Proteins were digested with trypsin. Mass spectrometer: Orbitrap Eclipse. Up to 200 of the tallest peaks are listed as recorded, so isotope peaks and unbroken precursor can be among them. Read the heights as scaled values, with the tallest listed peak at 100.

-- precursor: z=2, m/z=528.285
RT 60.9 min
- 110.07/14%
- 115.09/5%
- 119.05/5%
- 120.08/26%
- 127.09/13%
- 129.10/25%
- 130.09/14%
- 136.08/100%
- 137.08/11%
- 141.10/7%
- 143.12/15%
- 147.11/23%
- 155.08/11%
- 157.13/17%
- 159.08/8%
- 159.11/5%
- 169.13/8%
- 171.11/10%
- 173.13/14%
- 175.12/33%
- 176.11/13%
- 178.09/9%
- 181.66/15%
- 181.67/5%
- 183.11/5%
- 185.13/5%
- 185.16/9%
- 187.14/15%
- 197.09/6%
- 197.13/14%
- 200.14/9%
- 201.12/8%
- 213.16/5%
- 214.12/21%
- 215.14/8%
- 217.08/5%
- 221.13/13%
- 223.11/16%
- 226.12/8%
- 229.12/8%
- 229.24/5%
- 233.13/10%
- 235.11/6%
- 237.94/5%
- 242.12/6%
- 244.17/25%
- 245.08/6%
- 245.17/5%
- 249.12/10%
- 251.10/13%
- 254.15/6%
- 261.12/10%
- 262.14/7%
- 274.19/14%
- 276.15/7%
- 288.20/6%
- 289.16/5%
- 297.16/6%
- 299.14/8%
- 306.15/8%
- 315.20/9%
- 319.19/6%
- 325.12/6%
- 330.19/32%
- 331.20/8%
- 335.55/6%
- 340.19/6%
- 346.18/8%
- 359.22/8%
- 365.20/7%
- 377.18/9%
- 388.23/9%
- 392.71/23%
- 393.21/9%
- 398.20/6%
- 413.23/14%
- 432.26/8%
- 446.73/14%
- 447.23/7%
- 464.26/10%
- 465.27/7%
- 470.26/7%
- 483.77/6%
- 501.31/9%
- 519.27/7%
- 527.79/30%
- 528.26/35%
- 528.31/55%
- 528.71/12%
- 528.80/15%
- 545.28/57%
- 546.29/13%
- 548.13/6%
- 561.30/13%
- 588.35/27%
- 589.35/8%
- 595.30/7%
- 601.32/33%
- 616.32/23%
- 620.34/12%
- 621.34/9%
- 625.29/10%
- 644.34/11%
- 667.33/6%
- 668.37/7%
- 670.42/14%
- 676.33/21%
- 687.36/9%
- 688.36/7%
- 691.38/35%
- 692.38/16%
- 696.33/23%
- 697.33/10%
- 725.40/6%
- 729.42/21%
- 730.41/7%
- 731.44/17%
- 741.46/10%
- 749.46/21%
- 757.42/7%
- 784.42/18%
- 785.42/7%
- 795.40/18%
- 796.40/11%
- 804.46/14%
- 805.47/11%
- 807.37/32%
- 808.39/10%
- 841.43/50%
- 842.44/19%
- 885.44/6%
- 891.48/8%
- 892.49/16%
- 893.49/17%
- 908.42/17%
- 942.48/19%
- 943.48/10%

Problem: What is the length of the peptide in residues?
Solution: A total of 10 residues.

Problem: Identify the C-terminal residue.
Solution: Arginine (R).

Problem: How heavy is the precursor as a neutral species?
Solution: Take the m/z, subtract 1.00728, multiply what remains by 2, and you get 1054.555 Da.

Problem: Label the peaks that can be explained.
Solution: 175.12 y1; 545.28 y4; 616.32 y5; 687.36 y6; 784.42 y7; 392.71 y7^2; 841.43 y8; 942.48 y9; 215.14 b2; 197.13 b2-H2O; 254.15 b3-H2O; 187.14 a2; 244.17 a3; 226.12 internal-GPA; 245.17 a3 iso1; 393.21 y7^2 iso1; 688.36 y6 iso1; 785.42 y7 iso1; 842.44 y8 iso1; 943.48 y9 iso1

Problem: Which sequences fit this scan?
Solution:
1. ITGPAAPSWR 99%
Probable co-eluting peptide: YSIAAYAAPK/2 at m/z 527.78, with 147.11 y1; 251.10 b2; 315.20 y3; 620.34 y6; 691.38 y7; 804.46 y8